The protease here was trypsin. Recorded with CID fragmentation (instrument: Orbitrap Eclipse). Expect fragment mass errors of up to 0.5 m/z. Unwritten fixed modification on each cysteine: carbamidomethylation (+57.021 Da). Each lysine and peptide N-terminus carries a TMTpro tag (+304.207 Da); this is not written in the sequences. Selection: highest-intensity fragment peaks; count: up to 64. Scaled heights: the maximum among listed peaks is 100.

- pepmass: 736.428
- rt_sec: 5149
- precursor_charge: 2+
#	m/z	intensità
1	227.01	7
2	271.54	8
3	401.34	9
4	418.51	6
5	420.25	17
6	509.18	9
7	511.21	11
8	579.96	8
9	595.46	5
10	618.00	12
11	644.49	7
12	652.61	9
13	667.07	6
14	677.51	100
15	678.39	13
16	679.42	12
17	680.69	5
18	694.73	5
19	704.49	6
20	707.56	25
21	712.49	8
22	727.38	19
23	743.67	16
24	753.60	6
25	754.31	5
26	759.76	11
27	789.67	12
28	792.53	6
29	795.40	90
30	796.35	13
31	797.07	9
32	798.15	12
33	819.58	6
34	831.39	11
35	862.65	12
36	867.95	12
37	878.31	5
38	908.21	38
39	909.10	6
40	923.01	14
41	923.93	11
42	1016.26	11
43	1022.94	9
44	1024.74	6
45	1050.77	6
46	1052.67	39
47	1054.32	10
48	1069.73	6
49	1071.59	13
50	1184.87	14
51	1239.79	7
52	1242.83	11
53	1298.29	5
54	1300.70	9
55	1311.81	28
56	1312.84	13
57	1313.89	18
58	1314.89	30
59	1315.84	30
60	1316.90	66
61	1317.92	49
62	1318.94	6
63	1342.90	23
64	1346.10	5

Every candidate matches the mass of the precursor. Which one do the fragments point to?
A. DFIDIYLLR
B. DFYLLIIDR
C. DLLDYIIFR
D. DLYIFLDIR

It's A: DFIDIYLLR.

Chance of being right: 98%
Ion assignments: 401.34 (y(3)); 420.25 (b(1)); 677.51 (y(5)); 678.39 (y(5) iso1); 727.38 (precursor-H2O++); 792.53 (y(6)); 795.40 (b(4)); 796.35 (b(4) iso1); 1052.67 (y(8)); 1071.59 (b(6))